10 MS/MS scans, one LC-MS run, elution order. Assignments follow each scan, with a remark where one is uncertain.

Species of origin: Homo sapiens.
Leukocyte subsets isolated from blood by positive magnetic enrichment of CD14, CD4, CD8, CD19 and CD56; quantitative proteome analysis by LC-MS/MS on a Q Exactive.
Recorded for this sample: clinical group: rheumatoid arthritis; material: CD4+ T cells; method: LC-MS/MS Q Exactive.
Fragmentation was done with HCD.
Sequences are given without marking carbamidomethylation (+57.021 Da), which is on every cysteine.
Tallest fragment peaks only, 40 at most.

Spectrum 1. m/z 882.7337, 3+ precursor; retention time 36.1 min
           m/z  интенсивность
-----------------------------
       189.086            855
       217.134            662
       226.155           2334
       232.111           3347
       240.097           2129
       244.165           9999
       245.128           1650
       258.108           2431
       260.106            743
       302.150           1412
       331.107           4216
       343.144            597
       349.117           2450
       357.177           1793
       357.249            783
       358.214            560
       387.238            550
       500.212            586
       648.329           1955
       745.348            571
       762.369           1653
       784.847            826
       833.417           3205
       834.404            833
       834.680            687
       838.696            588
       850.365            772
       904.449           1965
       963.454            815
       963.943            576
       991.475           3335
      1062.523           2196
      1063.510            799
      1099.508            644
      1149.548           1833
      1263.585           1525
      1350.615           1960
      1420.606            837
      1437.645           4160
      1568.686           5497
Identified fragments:
ion	m/z
y6	648.329
y7	762.369
y8	833.417
y9	904.449
y10	991.475
y11	1062.523
y12	1149.548
y13	1263.585
y14	1350.615
y15	1437.645
y16	1568.686
y16 2+	784.847
y19 2+	963.454
y22 2+	1099.508
b2	189.086
b3	349.117
y7-NH3	745.348
y15-NH3	1420.606
b3-H2O	331.107
internal PF-CO	217.134
internal CV-CO	232.111
internal PF	245.128
internal CV	260.106
internal GPF	302.150
internal PFI	358.214
Leading candidate: STCVTNGPFIMSSNSASAANGNDSKK via the M+1 peak (confidence 0.90)
Mods: only the fixed ones
From protein: Polypyrimidine tract-binding protein 1 (PTBP1, P26599)
Residues: 21-46

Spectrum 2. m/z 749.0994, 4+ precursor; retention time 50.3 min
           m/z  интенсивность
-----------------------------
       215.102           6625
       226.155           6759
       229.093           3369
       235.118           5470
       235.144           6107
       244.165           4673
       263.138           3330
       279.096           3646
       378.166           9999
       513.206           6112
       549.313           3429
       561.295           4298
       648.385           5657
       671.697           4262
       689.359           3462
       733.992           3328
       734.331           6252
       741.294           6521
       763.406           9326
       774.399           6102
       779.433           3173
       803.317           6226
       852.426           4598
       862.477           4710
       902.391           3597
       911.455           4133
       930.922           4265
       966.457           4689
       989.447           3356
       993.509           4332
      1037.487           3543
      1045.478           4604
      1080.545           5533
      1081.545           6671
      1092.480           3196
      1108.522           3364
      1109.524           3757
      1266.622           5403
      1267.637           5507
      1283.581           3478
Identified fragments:
ion	m/z
y7	774.399
y8	911.455
y12	1283.581
y17 2+	930.922
b2	215.102
b3	378.166
Leading candidate: VDYVAVEQLDGDNKYDAGEHGLQEAEK via the M+1 peak (confidence 0.60)

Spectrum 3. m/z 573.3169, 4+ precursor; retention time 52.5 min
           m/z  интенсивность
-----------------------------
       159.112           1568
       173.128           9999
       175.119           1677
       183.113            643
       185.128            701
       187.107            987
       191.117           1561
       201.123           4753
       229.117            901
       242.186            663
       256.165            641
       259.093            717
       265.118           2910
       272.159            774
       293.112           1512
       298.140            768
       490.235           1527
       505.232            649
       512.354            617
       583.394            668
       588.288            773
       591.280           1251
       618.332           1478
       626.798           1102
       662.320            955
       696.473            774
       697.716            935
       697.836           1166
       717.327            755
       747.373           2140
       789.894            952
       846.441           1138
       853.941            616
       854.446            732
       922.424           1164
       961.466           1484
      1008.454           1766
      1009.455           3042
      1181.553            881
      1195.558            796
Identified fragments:
ion	m/z
y1	175.119
y4	490.235
y5	618.332
y6	747.373
y7	846.441
y8	961.466
y10	1181.553
y10 2+	591.280
y11 2+	626.798
y12 2+	662.320
y13 2+	697.836
y15 2+	789.894
y16 2+	853.941
b2	201.123
b3	272.159
b2-H2O	183.113
a2	173.128
internal LA	185.128
internal VE	229.117
internal LK	242.186
internal LAA	256.165
y16 2+ isotope	854.446
Leading candidate: SLAALKKALAAAGYDVEKNNSR (confidence 0.99)
Mods: none

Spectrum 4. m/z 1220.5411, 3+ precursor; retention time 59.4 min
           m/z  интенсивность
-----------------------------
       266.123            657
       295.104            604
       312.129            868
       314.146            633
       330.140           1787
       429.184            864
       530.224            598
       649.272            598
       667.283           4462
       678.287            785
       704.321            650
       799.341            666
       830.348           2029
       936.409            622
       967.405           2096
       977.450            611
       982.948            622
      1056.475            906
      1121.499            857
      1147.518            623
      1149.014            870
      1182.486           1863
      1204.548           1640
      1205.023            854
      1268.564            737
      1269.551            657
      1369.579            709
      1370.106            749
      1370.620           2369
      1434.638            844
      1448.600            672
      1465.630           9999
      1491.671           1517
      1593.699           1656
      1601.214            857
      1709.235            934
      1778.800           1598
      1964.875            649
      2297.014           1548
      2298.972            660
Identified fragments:
ion	m/z
y4	530.224
y5	667.283
y6	830.348
y7	967.405
y9	1182.486
y11	1465.630
y12	1593.699
y14	1778.800
y15	1964.875
y15 2+	982.948
y16 2+	1056.475
y18	2297.014
y18 2+	1149.014
y21 2+	1370.106
y25 2+	1601.214
b3	330.140
b6	678.287
y11-NH3	1448.600
y19-NH3 2+	1204.548
y20-NH3 2+	1268.564
b3-H2O	312.129
internal QH	266.123
internal QQG	314.146
internal NQW	429.184
Leading candidate: NQSQGYNQWQQGQFWGQKPWSQHYHQGYY via the M+1 peak (confidence 0.50) or NQSQGYNQ(deam)WQQGQFWGQKPWSQHYHQGYY (confidence 0.10) or NQSQGYNQWQQ(deam)GQFWGQKPWSQHYHQGYY (confidence 0.10) or NQSQGYNQWQ(deam)QGQFWGQKPWSQHYHQGYY (confidence 0.10)
From protein: Heterogeneous nuclear ribonucleoprotein U (HNRNPU, Q00839)
Residues: 797-825

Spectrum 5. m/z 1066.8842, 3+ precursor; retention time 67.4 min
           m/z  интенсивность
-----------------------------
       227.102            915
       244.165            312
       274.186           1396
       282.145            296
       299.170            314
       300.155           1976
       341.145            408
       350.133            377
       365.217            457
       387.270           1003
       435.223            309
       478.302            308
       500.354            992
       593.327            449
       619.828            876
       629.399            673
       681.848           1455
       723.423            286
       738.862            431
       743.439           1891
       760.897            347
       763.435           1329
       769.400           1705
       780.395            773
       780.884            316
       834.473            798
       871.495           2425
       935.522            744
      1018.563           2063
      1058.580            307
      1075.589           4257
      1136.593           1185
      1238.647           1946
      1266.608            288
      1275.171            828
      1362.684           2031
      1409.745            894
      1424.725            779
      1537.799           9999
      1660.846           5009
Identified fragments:
ion	m/z
y3	365.217
y4	478.302
y5	593.327
y7	763.435
y8	834.473
y9	935.522
y11	1136.593
y13	1362.684
y13 2+	681.848
y14 2+	738.862
y16	1660.846
b3	300.155
b3-H2O	282.145
b13-H2O 2+	760.897
internal ALN	299.170
internal NPE	341.145
Leading candidate: EAVLCPPRYPK(carb)LAALNPESNTAGLDIFAK (confidence 0.75) or (carb)-EAVLCPPRYPKLAALNPESNTAGLDIFAK (confidence 0.10)
The doubt is over which residue is modified.
From protein: Chloride intracellular channel protein 1 (CLIC1, O00299)
Residues: 85-113

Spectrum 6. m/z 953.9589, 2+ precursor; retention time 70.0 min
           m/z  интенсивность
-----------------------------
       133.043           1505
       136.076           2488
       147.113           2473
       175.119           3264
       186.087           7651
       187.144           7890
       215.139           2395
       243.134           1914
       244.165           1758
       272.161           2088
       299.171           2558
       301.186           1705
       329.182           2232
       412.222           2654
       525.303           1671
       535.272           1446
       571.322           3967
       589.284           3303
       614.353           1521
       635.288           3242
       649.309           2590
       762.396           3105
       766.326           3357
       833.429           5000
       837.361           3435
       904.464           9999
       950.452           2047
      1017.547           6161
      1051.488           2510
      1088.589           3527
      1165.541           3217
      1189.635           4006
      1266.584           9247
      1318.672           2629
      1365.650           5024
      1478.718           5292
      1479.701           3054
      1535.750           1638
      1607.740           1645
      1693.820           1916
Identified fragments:
ion	m/z
y1	175.119
y4	535.272
y5	649.309
y6	762.396
y7	833.429
y8	904.464
y9	1017.547
y10	1088.589
y11	1189.635
y12	1318.672
y13	1478.718
y14	1607.740
b2	186.087
b3	299.171
internal LE-CO	215.139
internal LE	243.134
immonium C(cam)	133.043
Leading candidate: GQLECETAIAALNSCLR via the M+1 peak (confidence 0.90)
Mods: only the fixed ones
From protein: Talin-1 (TLN1, Q9Y490)
Residues: 1657-1673

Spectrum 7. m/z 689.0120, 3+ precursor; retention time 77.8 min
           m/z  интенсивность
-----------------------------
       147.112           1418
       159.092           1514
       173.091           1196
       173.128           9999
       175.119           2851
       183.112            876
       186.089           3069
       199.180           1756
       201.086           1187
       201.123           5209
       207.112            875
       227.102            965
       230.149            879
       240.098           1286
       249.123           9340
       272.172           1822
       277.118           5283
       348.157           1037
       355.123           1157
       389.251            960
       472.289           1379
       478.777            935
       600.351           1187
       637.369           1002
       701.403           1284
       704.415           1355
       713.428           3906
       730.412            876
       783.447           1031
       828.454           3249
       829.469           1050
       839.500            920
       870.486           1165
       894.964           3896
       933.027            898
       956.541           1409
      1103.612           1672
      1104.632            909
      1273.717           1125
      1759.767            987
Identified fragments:
ion	m/z
y1	175.119
y2	272.172
y4	472.289
y5	600.351
y6	713.428
y7	828.454
y8	956.541
y8 2+	478.777
y9	1103.612
y12 2+	730.412
y15 2+	894.964
b2	277.118
b3	348.157
a2	249.123
internal EA-CO	173.091
internal SL-CO	173.128
internal SL-H2O	183.112
internal EA	201.086
internal SL	201.123
Leading candidate: FEAEEQDLFKDIQSLPR (confidence 0.99)
Mods: none
From protein: EH domain-containing protein 1 (EHD1, Q9H4M9)
Residues: 271-287

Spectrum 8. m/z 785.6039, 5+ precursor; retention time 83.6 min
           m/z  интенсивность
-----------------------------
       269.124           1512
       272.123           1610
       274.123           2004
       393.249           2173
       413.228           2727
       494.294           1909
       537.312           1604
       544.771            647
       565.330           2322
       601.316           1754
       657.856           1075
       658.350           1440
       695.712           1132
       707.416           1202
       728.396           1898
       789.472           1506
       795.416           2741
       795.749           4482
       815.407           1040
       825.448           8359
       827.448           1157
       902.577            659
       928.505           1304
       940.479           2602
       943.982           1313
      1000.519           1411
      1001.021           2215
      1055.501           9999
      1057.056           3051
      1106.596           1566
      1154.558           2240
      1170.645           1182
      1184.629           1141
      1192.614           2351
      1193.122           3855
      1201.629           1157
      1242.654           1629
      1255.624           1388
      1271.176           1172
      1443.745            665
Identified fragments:
ion	m/z
y3	393.249
y4	494.294
y5	565.330
y6	728.396
y7	825.448
y7 2+	413.228
y8	940.479
y9	1055.501
y10	1154.558
y11	1255.624
b2	274.123
b9 2+	544.771
b10	1201.629
b10 2+	601.316
b11 2+	657.856
b12	1443.745
b14 2+	815.407
b16 2+	943.982
b17 2+	1000.519
b18 2+	1057.056
b19 2+	1106.596
b21 2+	1192.614
b21 3+	795.416
internal VGD	272.123
b21 3+ isotope	795.749
b17 2+ isotope	1001.021
b21 2+ isotope	1193.122
Leading candidate: CLSEDKKNIILEEGKEILVGDVGQTVDDPYATFVK via the M+1 peak (confidence 0.90)
Mods: only the fixed ones
From protein: Cofilin-1 (CFL1, P23528)
Residues: 39-73

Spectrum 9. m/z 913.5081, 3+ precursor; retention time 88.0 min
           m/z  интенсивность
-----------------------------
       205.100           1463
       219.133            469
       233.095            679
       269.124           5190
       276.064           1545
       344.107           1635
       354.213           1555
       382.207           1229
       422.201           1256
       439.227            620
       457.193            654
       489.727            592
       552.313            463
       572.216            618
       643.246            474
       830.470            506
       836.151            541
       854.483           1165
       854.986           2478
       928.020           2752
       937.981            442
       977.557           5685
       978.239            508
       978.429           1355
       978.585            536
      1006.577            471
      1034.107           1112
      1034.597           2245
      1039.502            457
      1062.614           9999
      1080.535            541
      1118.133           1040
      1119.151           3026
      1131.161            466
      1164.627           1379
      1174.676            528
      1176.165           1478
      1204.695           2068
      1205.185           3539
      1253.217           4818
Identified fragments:
ion	m/z
y2	219.133
y16 2+	854.483
y17 2+	928.020
y18 2+	977.557
y19 2+	1034.107
y20 2+	1062.614
y21 2+	1119.151
y22 2+	1176.165
y23 2+	1204.695
y24 2+	1253.217
b2	233.095
a2	205.100
internal PGN	269.124
internal PGNL	382.207
internal PGNLG	439.227
internal PGNLGI	552.313
y16 2+ isotope	854.986
Leading candidate: MTPGNLGIVFGPTLLRPRPTEATVSL via the M+1 peak (confidence 0.90)
Mods: none
From protein: Rho GTPase-activating protein 45 (ARHGAP45, Q92619)
Residues: 925-950

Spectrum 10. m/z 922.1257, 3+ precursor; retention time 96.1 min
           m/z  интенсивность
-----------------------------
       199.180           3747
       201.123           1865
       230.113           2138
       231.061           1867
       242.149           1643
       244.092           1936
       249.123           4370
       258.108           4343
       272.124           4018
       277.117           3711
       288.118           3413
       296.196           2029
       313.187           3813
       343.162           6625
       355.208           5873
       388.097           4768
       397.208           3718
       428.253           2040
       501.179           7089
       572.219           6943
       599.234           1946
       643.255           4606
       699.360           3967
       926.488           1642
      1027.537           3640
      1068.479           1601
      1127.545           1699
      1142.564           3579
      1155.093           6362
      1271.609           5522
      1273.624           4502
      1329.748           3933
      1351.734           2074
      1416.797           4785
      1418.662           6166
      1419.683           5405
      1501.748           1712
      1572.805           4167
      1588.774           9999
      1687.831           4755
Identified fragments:
ion	m/z
y3	355.208
y6	699.360
y8	926.488
y9	1027.537
y10	1142.564
y11	1271.609
y12	1418.662
y14	1588.774
y15	1687.831
b3	313.187
b23 2+	1273.624
y2-NH3	201.123
internal EAS	288.118
Leading candidate: ALQEASEAYLVGLFEDTNLCAIHAK via the M+1 peak (confidence 0.90)
Mods: only the fixed ones